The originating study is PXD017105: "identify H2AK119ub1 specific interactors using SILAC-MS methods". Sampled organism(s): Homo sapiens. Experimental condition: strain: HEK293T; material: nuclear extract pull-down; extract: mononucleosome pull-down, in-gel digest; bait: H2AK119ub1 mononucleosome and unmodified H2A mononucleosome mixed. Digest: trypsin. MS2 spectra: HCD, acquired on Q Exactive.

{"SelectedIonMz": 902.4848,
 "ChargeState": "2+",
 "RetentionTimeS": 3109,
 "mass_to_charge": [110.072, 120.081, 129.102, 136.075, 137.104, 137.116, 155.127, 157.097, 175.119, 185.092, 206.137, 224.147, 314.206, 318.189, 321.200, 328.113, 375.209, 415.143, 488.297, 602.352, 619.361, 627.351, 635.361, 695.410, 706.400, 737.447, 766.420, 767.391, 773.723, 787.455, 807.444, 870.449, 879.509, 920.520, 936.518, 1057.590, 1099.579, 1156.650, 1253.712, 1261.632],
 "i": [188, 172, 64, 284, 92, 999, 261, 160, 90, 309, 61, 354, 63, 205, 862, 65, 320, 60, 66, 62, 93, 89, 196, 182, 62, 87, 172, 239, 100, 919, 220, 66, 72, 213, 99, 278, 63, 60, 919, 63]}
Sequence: DDPSK(+8)PVHLTAFLGYK(+8)
Reliability: 0.99
Modified residues: a heavy SILAC label on K5 and a heavy SILAC label on K16; Theoretical neutral mass: 1802.9538 Da; Precursor mass error: +0.7 ppm; Matched intensity: 84%; Source protein: Large ribosomal subunit protein uL3 (RPL3, P39023); Protein's organism: Homo sapiens; Measured neutral mass: 1802.955 Da; Order not fixed by the main ion series: none
Assigned peaks:
Imm-H 110.072
Imm-F 120.081
Imm-Y 136.075
y1-18 137.116
y1 155.127
PS-28 internal 157.097
PS internal 185.092
SK(+8)-18 internal 206.137
SK(+8) internal 224.147
y2 318.189
PSK(+8) internal 321.200
b3 328.113
y3 375.209
b4 415.143
y4 488.297
y11^2 627.351
y5 635.361
y12^2 695.410
y6 706.400
y14^2 787.455
y7 807.444
y8 920.520
y9 1057.590
y10 1156.650
y11 1253.712